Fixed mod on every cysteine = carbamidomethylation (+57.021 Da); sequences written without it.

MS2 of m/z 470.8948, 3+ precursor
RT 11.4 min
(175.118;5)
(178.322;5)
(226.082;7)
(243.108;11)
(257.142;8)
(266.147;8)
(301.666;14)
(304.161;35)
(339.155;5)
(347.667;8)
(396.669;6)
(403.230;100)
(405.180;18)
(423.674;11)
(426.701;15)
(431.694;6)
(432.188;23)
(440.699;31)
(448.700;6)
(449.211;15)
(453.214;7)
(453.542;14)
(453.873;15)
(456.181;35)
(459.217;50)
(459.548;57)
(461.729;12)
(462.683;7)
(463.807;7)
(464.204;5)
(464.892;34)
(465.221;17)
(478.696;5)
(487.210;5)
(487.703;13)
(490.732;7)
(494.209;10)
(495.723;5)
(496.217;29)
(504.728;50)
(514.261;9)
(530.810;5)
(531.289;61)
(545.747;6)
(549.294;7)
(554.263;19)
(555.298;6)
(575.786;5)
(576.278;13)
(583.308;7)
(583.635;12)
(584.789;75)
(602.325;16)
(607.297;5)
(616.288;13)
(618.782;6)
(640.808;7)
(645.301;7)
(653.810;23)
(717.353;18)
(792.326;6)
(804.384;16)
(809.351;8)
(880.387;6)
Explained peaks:
- y1 +R, 175.12
- y2 +E, 304.16
- y3 +V, 403.23
- y4 +Q, 531.29
- y4(2+), 266.15
- y5 +A, 602.33
- y5(2+), 301.67
- y6 +D, 717.35
- y7 +S, 804.38
- y10(2+) +NHL, 584.79
- b2 +NQ, 243.11
- b4 +NH, 494.21
- b5 +L, 607.30
- b6(2+) +S, 347.67
- b7 +D, 809.35
- b7(2+), 405.18
- b8 +A, 880.39
- b8(2+), 440.70
- b9(2+) +Q, 504.73
- b10(2+) +V, 554.26
- b11(2+) +E, 618.78
- y4-17, 514.26
- y4-18(2+), 257.14
- y10-18(2+), 575.79
- y10-17(2+), 576.28
- b2-17, 226.08
- b6-17(2+), 339.16
- b7-17, 792.33
- b7-17(2+), 396.67
- b8-18(2+), 431.69
- b8-17(2+), 432.19
- b9-18(2+), 495.72
- b9-17(2+), 496.22
- b10-17(2+), 545.75
- parent-18(3+), 464.89
- parent-17(3+), 465.22
ID: NQNHLSDAQVER, probability 0.99
Molecular formula: C56H91N21O22; Calculated mass: 1409.6648 Da; Error: -1.5 ppm; Matched intensity: 65%; Bonds covered: 9 of 11; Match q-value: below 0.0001; Measured neutral mass: 1409.663 Da; Residues whose order the peaks leave open: N1-Q2, N3-H4

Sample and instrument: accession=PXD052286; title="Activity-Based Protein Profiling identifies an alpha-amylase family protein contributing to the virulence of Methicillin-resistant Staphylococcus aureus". Biological source: Staphylococcus aureus. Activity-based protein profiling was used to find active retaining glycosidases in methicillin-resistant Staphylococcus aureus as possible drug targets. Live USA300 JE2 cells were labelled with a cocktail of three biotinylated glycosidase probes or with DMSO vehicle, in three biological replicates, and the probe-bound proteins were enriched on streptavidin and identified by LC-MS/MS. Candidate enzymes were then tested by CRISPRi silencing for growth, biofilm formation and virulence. Peptides were produced with trypsin as the protease. How were the spectra acquired? On LTQ Orbitrap, using CID.